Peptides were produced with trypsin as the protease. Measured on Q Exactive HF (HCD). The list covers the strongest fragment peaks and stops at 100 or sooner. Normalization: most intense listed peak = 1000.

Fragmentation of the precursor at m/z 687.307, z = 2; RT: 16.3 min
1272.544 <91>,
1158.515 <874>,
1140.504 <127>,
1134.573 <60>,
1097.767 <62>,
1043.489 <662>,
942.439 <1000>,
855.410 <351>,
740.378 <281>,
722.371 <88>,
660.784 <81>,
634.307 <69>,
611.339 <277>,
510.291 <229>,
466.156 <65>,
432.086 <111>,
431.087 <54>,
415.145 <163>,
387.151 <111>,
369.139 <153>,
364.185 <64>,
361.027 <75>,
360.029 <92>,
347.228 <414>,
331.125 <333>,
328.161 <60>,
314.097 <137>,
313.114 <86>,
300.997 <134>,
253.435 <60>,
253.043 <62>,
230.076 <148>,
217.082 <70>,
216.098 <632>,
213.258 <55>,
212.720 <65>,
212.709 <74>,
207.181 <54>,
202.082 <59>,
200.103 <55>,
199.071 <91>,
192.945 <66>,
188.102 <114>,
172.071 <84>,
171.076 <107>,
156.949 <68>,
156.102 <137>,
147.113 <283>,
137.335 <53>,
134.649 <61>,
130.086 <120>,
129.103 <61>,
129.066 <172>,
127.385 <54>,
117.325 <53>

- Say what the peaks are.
  942.439 is y7, 1158.515 is y9, 1043.489 is y8, 216.098 is b2, 347.228 is y2, 855.410 is y6, 331.125 is b3, 147.113 is y1, 740.378 is y5, 611.339 is y4, 510.291 is y3, 415.145 is b4-NH3, 230.076 is internal-ND, 314.097 is b3-NH3, 1140.504 is y9-H2O, 130.086 is y1-NH3, 188.102 is a2, 199.071 is b2-NH3, 722.371 is y5-H2O, 313.114 is b3-H2O, 217.082 is internal-DT, 364.185 is internal-YK(lac), 129.103 is y1-H2O, 202.082 is internal-ND-CO

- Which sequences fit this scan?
  TNDTSDETYK(lac)K (confidence 90%)